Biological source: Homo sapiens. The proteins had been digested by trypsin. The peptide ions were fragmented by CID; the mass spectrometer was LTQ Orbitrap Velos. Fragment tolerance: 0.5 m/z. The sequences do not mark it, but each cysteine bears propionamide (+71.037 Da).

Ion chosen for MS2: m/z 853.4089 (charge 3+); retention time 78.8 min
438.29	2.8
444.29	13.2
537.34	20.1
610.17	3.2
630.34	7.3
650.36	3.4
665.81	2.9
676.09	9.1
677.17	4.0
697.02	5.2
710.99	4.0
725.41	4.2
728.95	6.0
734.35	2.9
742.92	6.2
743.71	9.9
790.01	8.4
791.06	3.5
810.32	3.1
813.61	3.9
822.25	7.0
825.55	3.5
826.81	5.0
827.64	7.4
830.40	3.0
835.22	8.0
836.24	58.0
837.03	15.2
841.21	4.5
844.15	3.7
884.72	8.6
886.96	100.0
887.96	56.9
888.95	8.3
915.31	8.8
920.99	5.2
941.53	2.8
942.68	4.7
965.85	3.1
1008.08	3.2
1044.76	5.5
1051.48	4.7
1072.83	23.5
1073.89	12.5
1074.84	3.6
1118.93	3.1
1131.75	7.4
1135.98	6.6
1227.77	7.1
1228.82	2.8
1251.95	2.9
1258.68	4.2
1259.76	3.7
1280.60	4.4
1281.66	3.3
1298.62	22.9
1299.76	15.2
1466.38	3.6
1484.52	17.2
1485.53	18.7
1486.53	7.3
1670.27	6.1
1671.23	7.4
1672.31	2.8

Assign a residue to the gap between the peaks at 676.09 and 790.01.
Delta = 113.92; match: asparagine (N) (residue mass 114.04).

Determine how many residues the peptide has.
It has 22 residues.

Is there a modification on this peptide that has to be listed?
No modification to report.

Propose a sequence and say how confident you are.
EGTPASWTGDLLAWWPNPQEFR (near certain)

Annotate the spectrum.
y5 (676.09) | y6 (790.01) | y8^2 (537.34) | y10^2 (665.81) | y15^2 (915.31) | y19^2 (1135.98) | b7 (728.95) | b13^2 (650.36) | b14 (1485.53) | b14^2 (743.71) | b16^2 (884.72) | b20^2 (1118.93) | b7-H2O (710.99) | y7^2 or b9^2 (444.29) | y13^2 or b15^2 (836.24) | y7 or b9 (886.96) | y5 isotope (677.17) | y6 isotope (791.06) | b14 isotope (1486.53)

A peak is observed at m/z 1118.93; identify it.
Peak at m/z 1118.93, assigned b20^2: the first 20 residues (EGTPASWTGDLLAWWPNPQE), charge 2+.